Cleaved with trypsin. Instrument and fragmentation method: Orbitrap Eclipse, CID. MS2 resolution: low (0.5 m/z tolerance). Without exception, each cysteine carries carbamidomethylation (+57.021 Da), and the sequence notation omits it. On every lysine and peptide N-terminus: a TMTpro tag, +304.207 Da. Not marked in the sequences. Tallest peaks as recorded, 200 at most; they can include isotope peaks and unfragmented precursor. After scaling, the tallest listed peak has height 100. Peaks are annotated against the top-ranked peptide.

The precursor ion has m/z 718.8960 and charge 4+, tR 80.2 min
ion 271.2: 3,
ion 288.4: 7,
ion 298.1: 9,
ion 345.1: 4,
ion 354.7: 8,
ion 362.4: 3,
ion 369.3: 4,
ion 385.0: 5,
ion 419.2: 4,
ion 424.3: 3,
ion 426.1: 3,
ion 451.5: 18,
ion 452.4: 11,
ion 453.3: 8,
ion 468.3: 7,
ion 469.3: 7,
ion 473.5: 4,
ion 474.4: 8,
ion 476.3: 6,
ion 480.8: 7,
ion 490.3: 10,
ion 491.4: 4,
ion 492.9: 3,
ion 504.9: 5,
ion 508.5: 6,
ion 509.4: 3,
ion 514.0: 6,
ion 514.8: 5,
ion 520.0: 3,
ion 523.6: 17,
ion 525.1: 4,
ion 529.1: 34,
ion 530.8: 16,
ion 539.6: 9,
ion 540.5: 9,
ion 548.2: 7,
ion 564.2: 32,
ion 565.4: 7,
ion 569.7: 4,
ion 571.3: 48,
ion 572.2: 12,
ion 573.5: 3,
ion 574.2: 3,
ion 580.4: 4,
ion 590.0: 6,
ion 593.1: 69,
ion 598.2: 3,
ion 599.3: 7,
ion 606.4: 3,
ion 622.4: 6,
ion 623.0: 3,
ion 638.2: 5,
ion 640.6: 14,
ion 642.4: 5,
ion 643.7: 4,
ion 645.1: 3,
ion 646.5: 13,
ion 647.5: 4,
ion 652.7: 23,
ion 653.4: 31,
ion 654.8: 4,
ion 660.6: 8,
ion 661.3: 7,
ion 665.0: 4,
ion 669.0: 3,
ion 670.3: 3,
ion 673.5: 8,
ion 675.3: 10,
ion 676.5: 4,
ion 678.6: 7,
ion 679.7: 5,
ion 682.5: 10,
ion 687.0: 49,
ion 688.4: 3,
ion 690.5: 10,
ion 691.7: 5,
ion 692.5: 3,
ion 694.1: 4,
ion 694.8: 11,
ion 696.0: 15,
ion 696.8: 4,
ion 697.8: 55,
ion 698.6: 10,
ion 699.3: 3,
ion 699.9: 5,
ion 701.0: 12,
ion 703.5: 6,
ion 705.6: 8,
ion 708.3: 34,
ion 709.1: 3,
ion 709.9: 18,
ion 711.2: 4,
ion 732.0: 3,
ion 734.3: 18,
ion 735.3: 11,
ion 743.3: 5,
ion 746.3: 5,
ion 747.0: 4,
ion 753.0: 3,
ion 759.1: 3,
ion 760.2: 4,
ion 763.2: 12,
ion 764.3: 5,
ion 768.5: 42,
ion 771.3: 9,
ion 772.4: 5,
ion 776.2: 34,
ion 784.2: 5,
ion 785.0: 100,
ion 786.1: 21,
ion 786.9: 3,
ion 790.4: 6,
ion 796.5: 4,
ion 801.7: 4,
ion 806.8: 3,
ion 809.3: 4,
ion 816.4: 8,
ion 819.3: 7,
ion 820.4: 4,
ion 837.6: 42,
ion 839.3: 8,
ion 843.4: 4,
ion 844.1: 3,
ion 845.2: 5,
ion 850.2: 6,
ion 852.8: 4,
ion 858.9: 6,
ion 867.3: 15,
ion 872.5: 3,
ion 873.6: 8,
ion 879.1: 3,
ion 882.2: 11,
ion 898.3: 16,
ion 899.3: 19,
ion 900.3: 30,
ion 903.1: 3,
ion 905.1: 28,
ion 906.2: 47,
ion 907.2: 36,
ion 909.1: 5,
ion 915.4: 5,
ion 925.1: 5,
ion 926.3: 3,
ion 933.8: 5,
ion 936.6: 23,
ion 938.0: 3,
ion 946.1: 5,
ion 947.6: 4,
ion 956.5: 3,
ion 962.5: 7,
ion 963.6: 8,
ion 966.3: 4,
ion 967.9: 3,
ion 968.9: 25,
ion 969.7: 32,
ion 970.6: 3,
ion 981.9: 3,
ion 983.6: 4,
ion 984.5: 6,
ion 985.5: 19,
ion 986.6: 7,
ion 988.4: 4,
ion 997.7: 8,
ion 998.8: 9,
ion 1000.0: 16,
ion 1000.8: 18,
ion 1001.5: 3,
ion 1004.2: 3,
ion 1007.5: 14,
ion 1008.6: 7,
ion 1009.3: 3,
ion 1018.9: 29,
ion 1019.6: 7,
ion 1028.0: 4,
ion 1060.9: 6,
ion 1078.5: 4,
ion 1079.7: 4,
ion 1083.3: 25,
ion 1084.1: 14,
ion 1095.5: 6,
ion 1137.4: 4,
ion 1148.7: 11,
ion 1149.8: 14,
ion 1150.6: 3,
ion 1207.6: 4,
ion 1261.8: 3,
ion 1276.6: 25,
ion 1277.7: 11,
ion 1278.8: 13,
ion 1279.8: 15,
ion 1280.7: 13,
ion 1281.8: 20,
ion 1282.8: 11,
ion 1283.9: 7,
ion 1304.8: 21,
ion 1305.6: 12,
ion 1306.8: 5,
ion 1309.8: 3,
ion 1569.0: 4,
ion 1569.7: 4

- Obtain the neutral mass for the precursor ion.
  2871.555 Da, from (m/z − 1.00728) × 4.

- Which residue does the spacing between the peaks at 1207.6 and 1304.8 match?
  A difference of 97.2 is observed; it matches proline (P), residue mass 97.1.

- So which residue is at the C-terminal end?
  R, that is, arginine.

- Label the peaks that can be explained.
  362.4: b1
474.4: y4
529.1: b4^2
571.3: y5
572.2: y5+i
593.1: b6^2
708.3: y6
709.1: y6+i
768.5: b16^3
785.0: b9^2
837.6: y7
873.6: y16^2
898.3: b11^2
936.6: y8
1007.5: y9
1008.6: y9+i
1018.9: b14^2
1078.5: y10
1083.3: b15^2
1207.6: y11
1281.8: b7
1282.8: b7+i
1304.8: y12
1305.6: y12+i
1569.0: b9

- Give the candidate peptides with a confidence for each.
  GYVKAGPWTPEAAVEHPEAVR
Assignment confidence: 0.99

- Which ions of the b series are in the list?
  b1, b4, b6, b7, b9, b11, b14, b15 and b16.

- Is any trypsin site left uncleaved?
  The enzyme failed to cut after K4, giving a count of 1.

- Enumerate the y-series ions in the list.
  y4, y5, y6, y7, y8, y9, y10, y11, y12 and y16.

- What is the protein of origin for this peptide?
  Betaine--homocysteine S-methyltransferase 1 (Bhmt, O35490), residues 37 to 57 (shared; other genes: 1).